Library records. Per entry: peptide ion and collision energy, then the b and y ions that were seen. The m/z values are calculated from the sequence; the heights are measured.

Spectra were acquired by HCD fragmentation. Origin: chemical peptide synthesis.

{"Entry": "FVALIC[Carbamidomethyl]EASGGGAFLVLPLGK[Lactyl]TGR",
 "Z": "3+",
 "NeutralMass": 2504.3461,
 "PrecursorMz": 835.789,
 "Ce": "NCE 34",
 "ions": [[175.119, 0.60, "y_1+"], [247.144, 0.19, "b_2+"], [318.181, 0.12, "b_3+"], [333.188, 0.26, "y_3+"], [400.735, 0.10, "y_7++"], [533.304, 0.50, "y_4+"], [590.326, 0.14, "y_5+"], [703.410, 1.00, "y_6+"], [800.462, 0.84, "y_7+"], [801.454, 0.17, "y_16++"], [913.547, 0.23, "y_8+"], [1012.615, 0.11, "y_9+"], [1130.112, 0.12, "y_22++"]]}

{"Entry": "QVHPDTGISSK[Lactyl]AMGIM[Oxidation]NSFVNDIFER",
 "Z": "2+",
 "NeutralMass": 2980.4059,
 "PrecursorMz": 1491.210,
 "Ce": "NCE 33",
 "ions": [[175.119, 0.49, "y_1+"], [451.230, 0.17, "y_3+"], [564.314, 0.62, "y_4+"], [679.341, 0.18, "y_5+"], [793.384, 0.41, "y_6+"], [1039.521, 0.20, "y_8+"], [1126.553, 0.25, "y_9+"], [1240.596, 0.21, "y_10+"], [1387.631, 0.16, "y_11+"], [1427.181, 1.00, "y_25++"], [1481.705, 0.14, "b_14+"], [1557.737, 0.18, "y_13+"]]}

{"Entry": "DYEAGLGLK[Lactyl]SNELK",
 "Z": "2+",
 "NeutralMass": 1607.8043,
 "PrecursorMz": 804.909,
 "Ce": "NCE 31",
 "ions": [[147.113, 0.51, "y_1+"], [260.197, 0.11, "y_2+"], [279.098, 0.59, "b_2+"], [389.239, 0.07, "y_3+"], [408.140, 0.48, "b_3+"], [479.177, 0.22, "b_4+"], [480.772, 0.02, "y_8++"], [503.282, 0.20, "y_4+"], [536.199, 0.21, "b_5+"], [565.824, 0.03, "y_10++"], [590.314, 0.48, "y_5+"], [601.343, 0.07, "y_11++"], [649.283, 0.05, "b_6+"], [675.315, 0.01, "b_12++"], [706.304, 0.07, "b_7+"], [747.396, 0.09, "y_13++"], [790.430, 0.48, "y_6+"], [819.388, 0.03, "b_8+"], [903.515, 0.25, "y_7+"], [960.536, 1.00, "y_8+"], [1019.504, 0.15, "b_9+"], [1073.620, 0.17, "y_9+"], [1130.642, 0.63, "y_10+"], [1201.679, 0.19, "y_11+"], [1330.721, 0.13, "y_12+"], [1349.622, 0.10, "b_12+"], [1462.706, 0.01, "b_13+"]]}

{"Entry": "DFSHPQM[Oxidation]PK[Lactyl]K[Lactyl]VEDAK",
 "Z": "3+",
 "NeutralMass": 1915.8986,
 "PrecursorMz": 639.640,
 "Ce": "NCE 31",
 "ions": [[147.113, 0.45, "y_1+"], [218.150, 0.84, "y_2+"], [263.103, 0.22, "b_2+"], [333.177, 0.38, "y_3+"], [350.135, 0.06, "b_3+"], [356.656, 0.18, "b_6++"], [381.206, 0.04, "y_6++"], [430.174, 0.04, "b_7++"], [462.219, 0.39, "y_4+"], [478.700, 0.04, "b_8++"], [487.194, 0.27, "b_4+"], [529.790, 0.63, "y_8++"], [561.288, 0.46, "y_5+"], [603.308, 0.04, "y_9++"], [678.816, 0.03, "b_10++"], [712.305, 0.49, "b_6+"], [715.863, 0.11, "y_11++"], [728.350, 0.04, "b_11++"], [761.404, 1.00, "y_6+"], [784.393, 0.02, "y_12++"], [827.909, 0.06, "y_13++"], [859.340, 0.21, "b_7+"], [901.443, 0.01, "y_14++"], [956.393, 0.04, "b_8+"], [961.520, 0.08, "y_7+"], [1058.573, 0.64, "y_8+"], [1156.509, 0.13, "b_9+"], [1205.608, 0.01, "y_9+"]]}

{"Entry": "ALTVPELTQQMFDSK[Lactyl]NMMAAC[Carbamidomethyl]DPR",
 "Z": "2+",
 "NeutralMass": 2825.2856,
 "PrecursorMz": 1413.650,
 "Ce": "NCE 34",
 "ions": [[175.119, 0.12, "y_1+"], [185.128, 0.06, "b_2+"], [272.172, 1.00, "y_2+"], [286.176, 0.13, "b_3+"]]}

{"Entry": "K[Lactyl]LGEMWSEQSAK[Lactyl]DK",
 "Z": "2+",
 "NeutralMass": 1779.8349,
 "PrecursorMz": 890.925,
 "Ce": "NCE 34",
 "ions": [[147.113, 0.44, "y_1+"], [262.140, 0.32, "y_2+"], [314.207, 0.64, "b_2+"], [371.229, 0.64, "b_3+"], [462.256, 0.64, "y_3+"], [500.271, 0.36, "b_4+"], [533.293, 0.35, "y_4+"], [620.325, 0.58, "y_5+"], [631.312, 0.07, "b_5+"], [748.384, 0.40, "y_6+"], [877.426, 0.35, "y_7+"], [964.458, 1.00, "y_8+"], [1150.537, 0.93, "y_9+"], [1281.578, 0.59, "y_10+"], [1410.621, 0.13, "y_11+"], [1467.642, 0.85, "y_12+"], [1580.726, 0.13, "y_13+"]]}

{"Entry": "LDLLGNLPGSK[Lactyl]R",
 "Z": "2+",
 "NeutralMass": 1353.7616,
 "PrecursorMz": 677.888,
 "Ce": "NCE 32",
 "ions": [[175.119, 0.09, "y_1+"], [229.118, 0.22, "b_2+"], [342.202, 0.35, "b_3+"], [375.235, 0.02, "y_2+"], [422.238, 0.01, "y_7++"], [455.286, 0.03, "b_4+"], [462.267, 0.01, "y_3+"], [519.289, 0.03, "y_4+"], [563.833, 0.01, "y_10++"], [616.341, 1.00, "y_5+"], [626.351, 0.05, "b_6+"], [729.425, 0.15, "y_6+"], [739.435, 0.06, "b_7+"], [836.488, 0.01, "b_8+"], [843.468, 0.14, "y_7+"], [900.490, 0.63, "y_8+"], [1013.574, 0.17, "y_9+"], [1126.658, 0.02, "y_10+"], [1241.685, 0.02, "y_11+"]]}

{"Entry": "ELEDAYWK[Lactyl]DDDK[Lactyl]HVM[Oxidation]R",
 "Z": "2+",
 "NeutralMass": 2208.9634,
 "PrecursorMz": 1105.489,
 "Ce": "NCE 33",
 "ions": [[175.119, 0.66, "y_1+"], [243.134, 1.00, "b_2+"], [322.154, 0.63, "y_2+"], [487.203, 0.49, "b_4+"], [1489.674, 0.85, "y_10+"]]}

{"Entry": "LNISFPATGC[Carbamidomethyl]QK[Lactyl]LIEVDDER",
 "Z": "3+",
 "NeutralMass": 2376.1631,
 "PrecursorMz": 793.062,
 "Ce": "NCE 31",
 "ions": [[175.119, 0.18, "y_1+"], [228.134, 0.85, "b_2+"], [304.162, 0.64, "y_2+"], [341.218, 0.12, "b_3+"], [419.188, 0.15, "y_3+"], [428.250, 0.14, "b_4+"], [534.215, 0.24, "y_4+"], [575.319, 0.08, "b_5+"], [633.284, 0.39, "y_5+"], [672.372, 0.03, "b_6+"], [743.409, 0.03, "b_7+"], [762.326, 1.00, "y_6+"], [767.364, 0.01, "y_12++"], [817.888, 0.01, "y_13++"], [875.411, 0.86, "y_7+"], [901.933, 0.03, "y_15++"], [988.495, 0.56, "y_8+"], [1188.611, 0.16, "y_9+"], [1316.669, 0.03, "y_10+"]]}

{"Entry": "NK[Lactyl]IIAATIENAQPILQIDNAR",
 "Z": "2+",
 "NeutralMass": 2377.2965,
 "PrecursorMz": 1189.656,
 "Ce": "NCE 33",
 "ions": [[175.119, 0.49, "y_1+"], [315.166, 1.00, "b_2+"], [360.199, 0.23, "y_3+"], [428.250, 0.45, "b_3+"], [1039.589, 0.51, "y_9+"], [1352.728, 0.21, "y_12+"], [1481.771, 0.27, "y_13+"], [1695.902, 0.20, "y_15+"]]}

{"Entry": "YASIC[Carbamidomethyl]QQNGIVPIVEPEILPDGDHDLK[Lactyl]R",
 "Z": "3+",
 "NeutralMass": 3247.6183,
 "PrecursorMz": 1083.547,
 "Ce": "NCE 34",
 "ions": [[175.119, 0.07, "y_1+"], [235.108, 0.08, "b_2+"], [322.140, 0.10, "b_3+"], [370.706, 0.01, "y_5++"], [375.235, 0.03, "y_2+"], [435.224, 0.01, "b_4+"], [456.730, 0.04, "y_7++"], [488.319, 0.17, "y_3+"], [514.244, 0.03, "y_8++"], [562.770, 0.23, "y_9++"], [603.346, 0.04, "y_4+"], [619.312, 0.07, "y_10++"], [740.405, 0.33, "y_5+"], [788.902, 0.12, "y_13++"], [855.432, 0.02, "y_6+"], [912.453, 0.31, "y_7+"], [1008.026, 0.05, "y_17++"], [1022.436, 0.02, "b_9+"], [1027.480, 0.07, "y_8+"], [1124.533, 1.00, "y_9+"], [1237.617, 0.24, "y_10+"], [1350.701, 0.09, "y_11+"], [1479.744, 0.03, "y_12+"], [1576.797, 0.37, "y_13+"], [1705.839, 0.07, "y_14+"], [1804.908, 0.03, "y_15+"]]}

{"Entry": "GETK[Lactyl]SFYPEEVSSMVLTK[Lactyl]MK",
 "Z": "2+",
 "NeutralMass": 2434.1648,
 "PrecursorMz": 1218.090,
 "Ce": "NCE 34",
 "ions": [[147.113, 0.09, "y_1+"], [187.071, 0.20, "b_2+"], [278.153, 0.19, "y_2+"], [288.119, 0.10, "b_3+"], [478.269, 0.39, "y_3+"], [488.235, 0.06, "b_4+"], [575.267, 0.11, "b_5+"], [579.317, 0.50, "y_4+"], [692.401, 0.55, "y_5+"], [722.336, 0.05, "b_6+"], [775.894, 0.03, "y_13++"], [791.470, 0.28, "y_6+"], [857.426, 0.04, "y_14++"], [885.399, 0.08, "b_7+"], [922.510, 0.11, "y_7+"], [1009.542, 0.13, "y_8+"], [1096.574, 0.31, "y_9+"], [1195.642, 0.14, "y_10+"], [1324.685, 0.13, "y_11+"], [1453.728, 0.04, "y_12+"], [1550.780, 1.00, "y_13+"], [1713.844, 0.14, "y_14+"], [1860.912, 0.09, "y_15+"], [1947.944, 0.07, "y_16+"]]}

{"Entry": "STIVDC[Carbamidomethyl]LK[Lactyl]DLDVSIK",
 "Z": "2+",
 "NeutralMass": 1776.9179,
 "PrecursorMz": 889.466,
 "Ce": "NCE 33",
 "ions": [[147.113, 1.00, "y_1+"], [189.087, 0.39, "b_2+"], [260.197, 0.16, "y_2+"], [302.171, 0.45, "b_3+"], [347.229, 0.64, "y_3+"], [395.221, 0.62, "y_7++"], [401.239, 0.18, "b_4+"], [446.297, 0.36, "y_4+"], [561.324, 0.30, "y_5+"], [631.837, 0.11, "y_10++"], [674.408, 0.27, "y_6+"], [789.435, 0.45, "y_7+"], [989.551, 0.21, "y_8+"]]}